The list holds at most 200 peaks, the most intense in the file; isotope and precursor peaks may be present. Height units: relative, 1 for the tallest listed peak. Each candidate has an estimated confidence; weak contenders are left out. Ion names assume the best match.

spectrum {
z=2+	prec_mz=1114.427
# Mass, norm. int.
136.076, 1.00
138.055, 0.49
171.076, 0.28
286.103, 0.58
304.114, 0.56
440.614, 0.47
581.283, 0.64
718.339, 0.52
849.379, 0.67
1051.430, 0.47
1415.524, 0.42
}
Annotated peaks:
m/z 136.076: immonium Y
m/z 849.379: y6
m/z 581.283: y4
m/z 286.103: b3-H2O
m/z 304.114: b3
m/z 718.339: y5
m/z 1051.430: y8
m/z 171.076: b2-H2O
Call: STDYGAGYSC(cam)DSDMHGWYR - probable, 90%
PTMs: carbamidomethylation on C10
Share of listed intensity explained: 77%
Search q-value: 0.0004
From protein: Uromodulin (Umod, P27590)
Residues: 189-207
Species: Rattus norvegicus
Precursor neutral mass: 2226.839 Da
Order taken from the database: S1-D3, Y4-D11, S12-D13, G16-R19

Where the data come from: Biological source: Rattus norvegicus. Experimental condition: method: nanoLC-MS/MS, data-dependent acquisition, label-free. The proteins underwent trypsin digestion.